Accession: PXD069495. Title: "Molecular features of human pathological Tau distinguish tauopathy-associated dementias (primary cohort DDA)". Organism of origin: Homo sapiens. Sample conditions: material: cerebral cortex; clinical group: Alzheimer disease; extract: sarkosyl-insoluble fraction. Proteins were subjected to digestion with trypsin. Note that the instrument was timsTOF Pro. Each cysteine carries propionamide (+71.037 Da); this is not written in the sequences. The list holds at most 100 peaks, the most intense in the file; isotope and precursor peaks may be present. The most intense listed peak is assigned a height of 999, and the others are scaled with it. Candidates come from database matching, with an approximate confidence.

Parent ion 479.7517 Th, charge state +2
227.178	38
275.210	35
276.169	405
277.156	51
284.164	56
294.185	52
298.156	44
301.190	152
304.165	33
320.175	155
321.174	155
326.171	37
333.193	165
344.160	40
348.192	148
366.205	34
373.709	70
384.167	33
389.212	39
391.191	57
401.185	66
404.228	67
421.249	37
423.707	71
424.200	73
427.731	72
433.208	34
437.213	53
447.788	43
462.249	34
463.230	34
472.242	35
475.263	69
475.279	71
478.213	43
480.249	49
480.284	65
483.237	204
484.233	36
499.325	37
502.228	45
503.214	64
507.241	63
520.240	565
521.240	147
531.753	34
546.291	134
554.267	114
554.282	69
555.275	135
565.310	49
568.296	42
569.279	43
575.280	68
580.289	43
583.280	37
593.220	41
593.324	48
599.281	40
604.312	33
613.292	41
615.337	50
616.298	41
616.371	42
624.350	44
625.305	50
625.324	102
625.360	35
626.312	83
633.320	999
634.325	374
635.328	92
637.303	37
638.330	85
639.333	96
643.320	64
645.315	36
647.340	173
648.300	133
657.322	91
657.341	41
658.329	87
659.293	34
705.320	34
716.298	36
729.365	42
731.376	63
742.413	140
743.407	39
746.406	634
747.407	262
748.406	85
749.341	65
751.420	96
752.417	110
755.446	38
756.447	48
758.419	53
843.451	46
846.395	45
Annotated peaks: 276.169: y2; 391.191: y3; 520.240: y4; 633.320: y5; 746.406: y6; 373.709: y6^2; 843.451: y7; 326.171: b3; 568.296: b5; 502.228: y4-H2O; 503.214: y4-NH3; 616.298: y5-NH3; 729.365: y6-NH3; 421.249: b4-H2O; 521.240: y4 M+1; 634.325: y5 M+1; 635.328: y5 M+2; 747.407: y6 M+1; 748.406: y6 M+2
Match: DPLLEDTR 99%
Theoretical neutral mass: 957.4767 Da | Mass error: +12.6 ppm | Explained intensity: 43% | Bond coverage: 6 of 7 | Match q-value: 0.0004 | Taxon: Homo sapiens | Neutral mass: 957.489 Da